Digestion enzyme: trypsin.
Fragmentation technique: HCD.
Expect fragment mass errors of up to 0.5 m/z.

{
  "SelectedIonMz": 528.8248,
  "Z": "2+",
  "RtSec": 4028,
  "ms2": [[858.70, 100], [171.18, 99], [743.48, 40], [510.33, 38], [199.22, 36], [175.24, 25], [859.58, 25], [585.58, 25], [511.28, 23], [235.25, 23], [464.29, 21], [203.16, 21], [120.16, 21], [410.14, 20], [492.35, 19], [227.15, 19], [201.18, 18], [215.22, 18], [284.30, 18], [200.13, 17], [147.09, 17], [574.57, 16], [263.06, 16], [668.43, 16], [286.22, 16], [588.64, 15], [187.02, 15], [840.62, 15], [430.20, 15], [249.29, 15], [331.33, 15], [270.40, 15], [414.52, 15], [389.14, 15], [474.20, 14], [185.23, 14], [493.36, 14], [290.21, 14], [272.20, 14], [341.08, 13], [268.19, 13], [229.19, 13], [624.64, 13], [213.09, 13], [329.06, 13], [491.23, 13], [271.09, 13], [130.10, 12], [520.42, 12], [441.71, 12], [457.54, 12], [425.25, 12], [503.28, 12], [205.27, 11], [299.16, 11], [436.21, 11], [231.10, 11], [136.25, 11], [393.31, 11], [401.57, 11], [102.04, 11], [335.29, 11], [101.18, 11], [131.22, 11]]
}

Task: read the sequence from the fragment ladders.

Since the precursor at m/z 528.8248 has charge 2+, its neutral mass is 1055.635 Da.

Reading from the C-terminal end, the y series starts at water plus a proton (19.018):
y1 175.24: +156.22 = R
y3 401.57: +226.33 = a gap (could be E + P, or L/I + L/I, in either order)
y 743.48: +341.91 = a gap (could be R + W, in either order)
y 858.70: +115.22 = D
Last y ion to MH+: 197.94 = a gap (could be P + T, or V + V, in either order)

That gives [197.94 Da]D[341.91 Da][226.33 Da]R; these steps do not settle the rest.

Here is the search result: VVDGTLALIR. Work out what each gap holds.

VV accounts for the 197.94 gap (calc. 198.137).
GTLA accounts for the 341.91 gap (calc. 342.190).
LI accounts for the 226.33 gap (calc. 226.168).
Its calculated mass is 1055.634 Da, and the precursor gives 1055.635.

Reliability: 0.95
Fragment matches: y1 at 175.24, y3 at 401.57, y7 at 743.48, y8 at 858.70, b2 at 199.22, y2-18 at 270.40, a2 at 171.18, a3 at 286.22, y5 or b6 at 585.58, y8 isotope at 859.58